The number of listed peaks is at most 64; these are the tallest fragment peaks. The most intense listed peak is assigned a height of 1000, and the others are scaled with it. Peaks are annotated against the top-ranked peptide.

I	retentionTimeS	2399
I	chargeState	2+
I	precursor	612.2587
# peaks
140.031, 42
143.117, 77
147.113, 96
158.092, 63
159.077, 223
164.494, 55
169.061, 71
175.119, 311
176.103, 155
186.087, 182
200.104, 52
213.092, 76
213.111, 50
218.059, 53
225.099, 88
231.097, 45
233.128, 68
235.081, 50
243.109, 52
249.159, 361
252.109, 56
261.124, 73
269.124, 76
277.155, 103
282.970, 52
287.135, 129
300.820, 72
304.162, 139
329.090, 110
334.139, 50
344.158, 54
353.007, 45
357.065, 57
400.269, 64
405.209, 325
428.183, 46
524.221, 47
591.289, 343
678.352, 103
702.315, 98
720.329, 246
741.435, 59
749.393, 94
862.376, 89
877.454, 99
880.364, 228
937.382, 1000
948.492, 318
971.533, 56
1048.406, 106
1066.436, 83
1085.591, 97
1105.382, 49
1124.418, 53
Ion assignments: y1-NH3 (158.09); b2 (159.08); y1 (175.12); int GQ (186.09); int GC(cam) (218.06); int TE (231.10); int GQG (243.11); b3-H2O (269.12); b3 (287.14); y2 (304.16); b4 (344.16); y3 (405.21); y8-H2O++ (524.22); y4 (591.29); y5-H2O (702.32); y5 (720.33); y6 (880.36); y7 (937.38)
Top hit: TGQGC(cam)EWTER (high, 99%)
Modified residues: carbamidomethylation on C5; Molecular formula: C49H74N16O19S; Calculated mass: 1222.5037 Da; Mass error: -0.7 ppm; Bond coverage: 8 of 9; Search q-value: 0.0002; Stretches of unproven order: T1-G2
Looks chimeric with: YIAQAYDKPR (2+, m/z 612.82): b2 (277.16); y3 (400.27); y6 (749.39); y7 (877.45); y8 (948.49)

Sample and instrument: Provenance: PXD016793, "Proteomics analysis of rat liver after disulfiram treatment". Sample: Rattus norvegicus. Sample details: strain: Sprague-Dawley; material: liver; treatment: none (standard diet alone); dose: 0 mg/kg body weight; medium: standard diet; time: 12 weeks. Digestion enzyme: trypsin. Fragmentation: HCD; instrument: Q Exactive.